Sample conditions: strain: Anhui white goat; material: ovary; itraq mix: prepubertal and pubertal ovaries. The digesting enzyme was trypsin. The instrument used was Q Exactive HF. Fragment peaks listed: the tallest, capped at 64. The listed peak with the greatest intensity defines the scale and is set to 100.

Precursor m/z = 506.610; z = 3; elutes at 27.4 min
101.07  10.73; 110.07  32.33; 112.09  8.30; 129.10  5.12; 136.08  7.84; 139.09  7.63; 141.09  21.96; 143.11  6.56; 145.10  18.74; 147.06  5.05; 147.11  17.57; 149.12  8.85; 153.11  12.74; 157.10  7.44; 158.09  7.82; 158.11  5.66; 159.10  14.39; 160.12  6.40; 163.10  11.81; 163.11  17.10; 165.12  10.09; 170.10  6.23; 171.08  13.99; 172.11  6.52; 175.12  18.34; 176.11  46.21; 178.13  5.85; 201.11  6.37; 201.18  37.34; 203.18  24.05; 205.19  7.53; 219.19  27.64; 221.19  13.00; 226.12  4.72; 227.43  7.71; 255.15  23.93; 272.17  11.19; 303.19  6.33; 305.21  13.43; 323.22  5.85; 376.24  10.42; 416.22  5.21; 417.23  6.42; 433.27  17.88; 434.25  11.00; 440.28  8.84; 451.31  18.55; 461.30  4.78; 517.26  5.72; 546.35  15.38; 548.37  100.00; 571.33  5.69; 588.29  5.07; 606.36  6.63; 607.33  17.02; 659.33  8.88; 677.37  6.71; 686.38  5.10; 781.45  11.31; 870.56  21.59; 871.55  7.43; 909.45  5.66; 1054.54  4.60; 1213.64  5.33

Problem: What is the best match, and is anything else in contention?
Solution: (+304.21)-AGLNAQAAC(+71.04)APR
P(correct): 85%
Close rivals: none found

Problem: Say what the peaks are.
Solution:
175.12,y1
272.17,y2
172.11,y3^2+
517.26,y4
588.29,y5
659.33,y6
376.24,b1
433.27,b2
546.35,b3
158.09,y1-17
255.15,y2-17
101.07,Imm-Q
112.09,Imm-R-17
305.21,whole tag

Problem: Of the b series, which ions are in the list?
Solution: b1, b2 and b3.

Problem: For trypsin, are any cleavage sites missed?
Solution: None.

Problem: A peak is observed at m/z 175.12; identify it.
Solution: Identity of m/z 175.12: y1 - the last residue (R), charge 1+.